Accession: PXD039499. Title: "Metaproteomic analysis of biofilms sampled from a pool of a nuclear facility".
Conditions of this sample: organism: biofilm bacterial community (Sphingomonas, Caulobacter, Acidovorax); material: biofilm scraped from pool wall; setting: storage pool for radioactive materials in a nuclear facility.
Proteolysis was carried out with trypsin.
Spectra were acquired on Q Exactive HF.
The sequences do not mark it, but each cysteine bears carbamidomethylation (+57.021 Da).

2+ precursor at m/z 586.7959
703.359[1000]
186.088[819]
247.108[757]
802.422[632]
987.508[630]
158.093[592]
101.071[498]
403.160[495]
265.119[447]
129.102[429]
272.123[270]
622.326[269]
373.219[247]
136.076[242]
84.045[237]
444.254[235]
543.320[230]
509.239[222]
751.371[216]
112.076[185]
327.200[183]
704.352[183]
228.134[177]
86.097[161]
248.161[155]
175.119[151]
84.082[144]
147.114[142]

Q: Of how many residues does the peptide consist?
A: The peptide is 11 residues long.

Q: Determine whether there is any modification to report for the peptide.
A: No modifications to list.

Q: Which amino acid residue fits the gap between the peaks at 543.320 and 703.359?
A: gap=160.039; residue=cysteine (C) with carbamidomethylation; residue mass=160.031

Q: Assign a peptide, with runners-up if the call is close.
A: NAGQVCVAPTR (prob. 99%)

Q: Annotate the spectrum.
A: Q-NH3 immonium at 84.045 | Q immonium at 101.071 | a(2) at 158.093 | y(1) at 175.119 | b(2) at 186.088 | internal QV at 228.134 | y(3) at 373.219 | y(4) at 444.254 | y(5) at 543.320 | y(6) at 703.359 | y(7) at 802.422 | y(9) at 987.508

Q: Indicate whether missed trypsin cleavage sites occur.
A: The peptide contains none.

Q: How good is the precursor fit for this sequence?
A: The error is +0.4 ppm relative to the theoretical m/z of 586.7957.

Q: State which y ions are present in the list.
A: y1, y3, y4, y5, y6, y7 and y9.